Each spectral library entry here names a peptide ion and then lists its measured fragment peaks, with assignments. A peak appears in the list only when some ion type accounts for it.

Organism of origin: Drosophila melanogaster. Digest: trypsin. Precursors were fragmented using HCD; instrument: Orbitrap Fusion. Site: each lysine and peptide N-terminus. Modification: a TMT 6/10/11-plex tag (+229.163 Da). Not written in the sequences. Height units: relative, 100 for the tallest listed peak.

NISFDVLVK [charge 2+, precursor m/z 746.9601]
120.081 ; intensité 10 = F immonium
230.170 ; intensité 100 = intact tag
316.218 ; intensité 6 = a1
344.212 ; intensité 30 = b1
376.275 ; intensité 57 = y1
429.302 ; intensité 14 = a2
457.296 ; intensité 13 = b2
475.343 ; intensité 17 = y2
544.328 ; intensité 12 = b3
588.427 ; intensité 14 = y3
687.496 ; intensité 18 = y4
691.397 ; intensité 6 = b4
738.447 ; intensité 4 = prec-17^2
802.523 ; intensité 7 = y5
806.424 ; intensité 40 = b5
905.492 ; intensité 20 = b6
949.592 ; intensité 6 = y6
1018.575 ; intensité 16 = b7
1036.623 ; intensité 12 = y7
1117.645 ; intensité 8 = b8
1149.706 ; intensité 3 = y8
Estimated confidence: 99%

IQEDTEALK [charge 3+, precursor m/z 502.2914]
199.071 ; intensité 5 = internal DT-18
203.103 ; intensité 3 = internal TE-28
213.087 ; intensité 3 = internal TE-18
217.082 ; intensité 2 = internal DT
227.066 ; intensité 4 = internal ED-18
230.170 ; intensité 27 = intact tag
231.097 ; intensité 4 = internal TE
245.077 ; intensité 2 = internal ED
245.183 ; intensité 3 = y2^2
315.259 ; intensité 9 = a1
343.254 ; intensité 29 = b1
359.249 ; intensité 2 = y1-17
376.275 ; intensité 100 = y1
443.318 ; intensité 3 = a2
454.286 ; intensité 2 = b2-17
471.313 ; intensité 37 = b2
489.360 ; intensité 62 = y2
560.397 ; intensité 49 = y3
572.361 ; intensité 7 = a3
583.329 ; intensité 5 = b3-17
600.356 ; intensité 24 = b3
671.429 ; intensité 5 = y4-18
689.440 ; intensité 10 = y4
697.372 ; intensité 2 = b4-18
715.383 ; intensité 57 = b4
788.436 ; intensité 5 = a5
790.487 ; intensité 2 = y5
798.420 ; intensité 24 = b5-18
816.431 ; intensité 20 = b5
917.478 ; intensité 7 = a6
927.463 ; intensité 4 = b6-18
945.473 ; intensité 20 = b6
988.515 ; intensité 2 = a7
1016.510 ; intensité 6 = b7
Estimated confidence: 99%

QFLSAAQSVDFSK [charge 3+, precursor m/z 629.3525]
120.081 ; intensité 24 = F immonium
159.113 ; intensité 10 = internal SV-28
187.108 ; intensité 6 = internal SV
198.087 ; intensité 12 = internal QS-18
200.103 ; intensité 8 = internal AQ
215.103 ; intensité 3 = internal VD
216.098 ; intensité 3 = internal QS
230.170 ; intensité 30 = intact tag
235.108 ; intensité 6 = internal FS
302.135 ; intensité 5 = internal SVD
330.234 ; intensité 3 = a1
358.229 ; intensité 18 = b1
376.276 ; intensité 44 = y1
445.297 ; intensité 3 = y2-18
463.308 ; intensité 100 = y2
477.302 ; intensité 4 = a2
505.297 ; intensité 34 = b2
590.387 ; intensité 5 = a3
610.377 ; intensité 59 = y3
618.382 ; intensité 33 = b3
677.419 ; intensité 3 = a4
687.403 ; intensité 39 = b4-18
705.414 ; intensité 56 = b4
707.393 ; intensité 5 = y4-18
725.404 ; intensité 89 = y4
748.456 ; intensité 9 = a5
758.441 ; intensité 18 = b5-18
776.451 ; intensité 74 = b5
819.494 ; intensité 4 = a6
824.473 ; intensité 15 = y5
847.488 ; intensité 47 = b6
911.505 ; intensité 18 = y6
975.547 ; intensité 11 = b7
1044.568 ; intensité 16 = b8-18
1062.580 ; intensité 4 = b8
Estimated confidence: 99%